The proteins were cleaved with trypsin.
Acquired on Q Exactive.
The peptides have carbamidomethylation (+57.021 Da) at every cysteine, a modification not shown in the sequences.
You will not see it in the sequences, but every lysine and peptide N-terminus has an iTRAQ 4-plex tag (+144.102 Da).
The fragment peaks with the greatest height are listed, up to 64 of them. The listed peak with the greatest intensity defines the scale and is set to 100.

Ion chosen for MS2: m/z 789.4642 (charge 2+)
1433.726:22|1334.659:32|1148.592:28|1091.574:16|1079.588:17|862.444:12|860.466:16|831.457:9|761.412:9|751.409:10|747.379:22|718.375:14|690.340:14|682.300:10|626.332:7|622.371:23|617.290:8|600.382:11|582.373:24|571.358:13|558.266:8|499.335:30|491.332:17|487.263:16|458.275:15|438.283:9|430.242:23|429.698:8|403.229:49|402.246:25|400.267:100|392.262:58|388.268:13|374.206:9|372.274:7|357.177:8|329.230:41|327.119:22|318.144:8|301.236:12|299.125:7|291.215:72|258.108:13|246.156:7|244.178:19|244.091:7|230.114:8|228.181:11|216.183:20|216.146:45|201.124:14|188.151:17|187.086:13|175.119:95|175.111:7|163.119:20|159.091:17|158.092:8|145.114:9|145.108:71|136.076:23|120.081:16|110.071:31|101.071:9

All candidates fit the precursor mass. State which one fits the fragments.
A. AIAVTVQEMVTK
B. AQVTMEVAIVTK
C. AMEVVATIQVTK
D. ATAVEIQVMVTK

Answer: A

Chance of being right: 99%
Identified fragments: b3 at 400.267, y1 at 291.215, whole tag at 145.108, y2 at 392.262, b1 at 216.146, b2 at 329.230, b4 at 499.335, b5-18 at 582.373, y4 at 622.371, a1 at 188.151, y8 at 1079.588, y3 at 491.332, y6-17 at 862.444, a2 at 301.236, b5 at 600.382, y5 at 751.409, imm Q at 101.071, VQE internal at 357.177, a3 at 372.274